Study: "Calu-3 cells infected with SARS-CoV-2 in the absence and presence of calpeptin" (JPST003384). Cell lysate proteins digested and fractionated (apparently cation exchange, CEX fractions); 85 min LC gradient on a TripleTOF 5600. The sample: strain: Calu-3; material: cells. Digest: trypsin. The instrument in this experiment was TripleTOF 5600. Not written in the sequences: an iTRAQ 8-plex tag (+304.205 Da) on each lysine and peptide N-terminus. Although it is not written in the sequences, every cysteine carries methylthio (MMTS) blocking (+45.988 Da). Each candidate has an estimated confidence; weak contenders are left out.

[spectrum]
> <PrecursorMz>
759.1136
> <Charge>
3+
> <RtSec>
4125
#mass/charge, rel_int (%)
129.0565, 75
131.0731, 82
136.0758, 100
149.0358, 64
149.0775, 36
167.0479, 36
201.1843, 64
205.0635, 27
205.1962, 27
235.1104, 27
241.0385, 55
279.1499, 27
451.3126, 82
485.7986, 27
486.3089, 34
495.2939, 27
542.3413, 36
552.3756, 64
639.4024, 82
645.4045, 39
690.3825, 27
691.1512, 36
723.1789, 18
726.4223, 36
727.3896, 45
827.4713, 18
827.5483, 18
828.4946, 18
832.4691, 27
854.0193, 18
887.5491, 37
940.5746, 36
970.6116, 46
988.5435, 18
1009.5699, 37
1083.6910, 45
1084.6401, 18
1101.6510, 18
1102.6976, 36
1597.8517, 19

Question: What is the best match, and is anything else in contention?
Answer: QLVLETLYALTSSTK (confidence 99%)

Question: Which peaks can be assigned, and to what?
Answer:
ion	m/z
imm Y	136.0758
y1+	451.3126
y2+	552.3756
y3+	639.4024
y4+	726.4223
y5+	827.4713
b5+	887.5491
y6+	940.5746
b7-H2O+	1083.6910
b7-NH3+	1084.6401

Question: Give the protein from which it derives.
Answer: DnaJ homolog subfamily C member 13 (DNAJC13, O75165), residues 1831 to 1845.

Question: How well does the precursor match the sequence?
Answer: From the calculated m/z, 759.1172, an error of -4.7 ppm follows.